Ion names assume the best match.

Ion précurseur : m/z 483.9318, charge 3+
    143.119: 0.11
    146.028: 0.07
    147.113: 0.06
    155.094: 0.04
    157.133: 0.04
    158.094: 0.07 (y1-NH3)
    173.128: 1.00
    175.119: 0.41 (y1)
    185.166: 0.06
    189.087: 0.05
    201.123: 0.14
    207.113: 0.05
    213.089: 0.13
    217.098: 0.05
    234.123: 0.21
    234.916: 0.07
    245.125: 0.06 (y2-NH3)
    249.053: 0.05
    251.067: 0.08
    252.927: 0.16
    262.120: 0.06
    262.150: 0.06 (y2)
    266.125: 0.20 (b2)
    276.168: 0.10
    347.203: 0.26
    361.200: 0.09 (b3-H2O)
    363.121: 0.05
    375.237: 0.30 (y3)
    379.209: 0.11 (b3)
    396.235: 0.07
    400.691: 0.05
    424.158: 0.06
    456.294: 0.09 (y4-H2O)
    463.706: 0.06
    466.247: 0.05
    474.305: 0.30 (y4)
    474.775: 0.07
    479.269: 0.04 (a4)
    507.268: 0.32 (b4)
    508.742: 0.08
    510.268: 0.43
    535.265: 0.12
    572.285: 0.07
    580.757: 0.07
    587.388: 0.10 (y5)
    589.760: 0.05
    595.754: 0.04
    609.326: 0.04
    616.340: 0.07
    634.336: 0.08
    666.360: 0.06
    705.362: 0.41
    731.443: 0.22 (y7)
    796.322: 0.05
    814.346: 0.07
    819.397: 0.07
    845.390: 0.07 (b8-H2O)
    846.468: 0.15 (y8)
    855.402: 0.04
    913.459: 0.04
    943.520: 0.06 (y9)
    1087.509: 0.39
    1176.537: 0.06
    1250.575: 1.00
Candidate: HQLQPDGSLVISR
How sure: very strong, 99%
PTMs: none
Chemical formula: C62H104N20O20
Monoisotopic mass: 1448.7736 Da
Explained intensity: 29%
Bonds covered: 10 of 12
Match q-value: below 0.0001
Order not fixed by the main ion series: H1-Q2, G7-S8

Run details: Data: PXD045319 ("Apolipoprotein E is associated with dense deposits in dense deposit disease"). The sample under study is from Homo sapiens. Experimental condition: material: laser-microdissected glomeruli (FFPE kidney biopsy); clinical group: C3 glomerulonephritis. Enzyme used for proteolysis: trypsin.